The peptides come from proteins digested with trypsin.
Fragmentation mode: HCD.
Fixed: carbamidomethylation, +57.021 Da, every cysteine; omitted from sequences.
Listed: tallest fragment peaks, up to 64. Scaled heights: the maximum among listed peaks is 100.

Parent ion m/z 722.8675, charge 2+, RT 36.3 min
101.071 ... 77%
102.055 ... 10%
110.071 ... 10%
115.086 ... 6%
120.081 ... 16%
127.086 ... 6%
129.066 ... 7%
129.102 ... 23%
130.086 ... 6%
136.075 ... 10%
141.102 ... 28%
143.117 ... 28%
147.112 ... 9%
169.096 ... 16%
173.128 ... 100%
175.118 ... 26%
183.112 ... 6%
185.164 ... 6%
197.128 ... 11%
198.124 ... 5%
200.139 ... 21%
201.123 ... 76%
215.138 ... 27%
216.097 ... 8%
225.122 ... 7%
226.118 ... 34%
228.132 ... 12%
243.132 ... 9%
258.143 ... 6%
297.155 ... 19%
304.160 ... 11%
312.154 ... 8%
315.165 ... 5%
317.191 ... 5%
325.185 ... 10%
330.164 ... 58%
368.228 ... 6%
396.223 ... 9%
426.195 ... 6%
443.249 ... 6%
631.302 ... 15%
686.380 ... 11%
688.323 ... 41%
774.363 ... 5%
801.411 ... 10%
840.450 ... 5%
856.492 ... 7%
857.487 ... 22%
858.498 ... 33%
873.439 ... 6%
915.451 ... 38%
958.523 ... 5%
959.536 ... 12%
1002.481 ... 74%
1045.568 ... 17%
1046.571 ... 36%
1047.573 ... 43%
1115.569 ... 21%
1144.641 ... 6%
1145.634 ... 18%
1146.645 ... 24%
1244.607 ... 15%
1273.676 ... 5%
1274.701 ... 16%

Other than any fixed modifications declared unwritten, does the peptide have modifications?
No, none to report.

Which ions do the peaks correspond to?
175.118 y1 | 304.160 y2 | 631.302 y5 | 688.323 y6 | 801.411 y7 | 915.451 y9 | 1002.481 y10 | 1115.569 y11 | 1244.607 y12 | 201.123 b2 | 330.164 b3 | 443.249 b4 | 183.112 b2-H2O | 312.154 b3-H2O | 173.128 a2 | 215.138 internal IE-CO | 225.122 internal IE-H2O | 228.132 internal GGL | 243.132 internal IE | 258.143 internal ISG | 315.165 internal ISGG | 325.185 internal GLGP | 102.055 Imm-E

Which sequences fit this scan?
SIEISGGLGPTEER 0.99